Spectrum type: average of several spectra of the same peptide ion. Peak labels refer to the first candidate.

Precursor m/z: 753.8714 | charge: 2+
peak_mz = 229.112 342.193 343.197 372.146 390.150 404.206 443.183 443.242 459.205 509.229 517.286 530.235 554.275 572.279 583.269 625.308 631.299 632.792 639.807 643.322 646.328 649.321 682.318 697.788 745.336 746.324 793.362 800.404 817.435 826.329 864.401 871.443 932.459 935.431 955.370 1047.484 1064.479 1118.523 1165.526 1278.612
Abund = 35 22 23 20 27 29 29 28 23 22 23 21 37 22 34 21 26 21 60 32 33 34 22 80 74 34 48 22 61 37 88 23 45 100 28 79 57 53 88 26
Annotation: y4 = 404.21 | y5 +L = 517.29 | y6 +E = 646.33 | y7 +M[+15.9949] = 793.36 | y8 +A = 864.40 | y9 +A = 935.43 | y10 +E = 1064.48 | y11 +T = 1165.53 | y11^2+ = 583.27 | y12 +I = 1278.61 | y12^2+ = 639.81 | b2 +VE = 229.11 | b3 +I = 342.19 | b4 +T = 443.24 | b5 +E = 572.28 | b6 +A = 643.32 | y8-CH4SO = 800.40 | y9-CH4SO = 871.44 | y9-H2O^2+ = 459.21 | y12-NH3^2+ = 631.30 | b5-H2O = 554.28 | b6-H2O = 625.31 | precursor-NH3^2+ = 745.34
Candidates: {"VEITEAAM[+15.9949]ELGAEK": "high"}
Modified residues: oxidation on M8
Monoisotopic mass: 1505.7283 Da
Backbone bonds with an ion: 9 of 13
Stretches of unproven order: V1-E2, G11-K14

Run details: Species of origin: Zea mays. Frag. method: CID.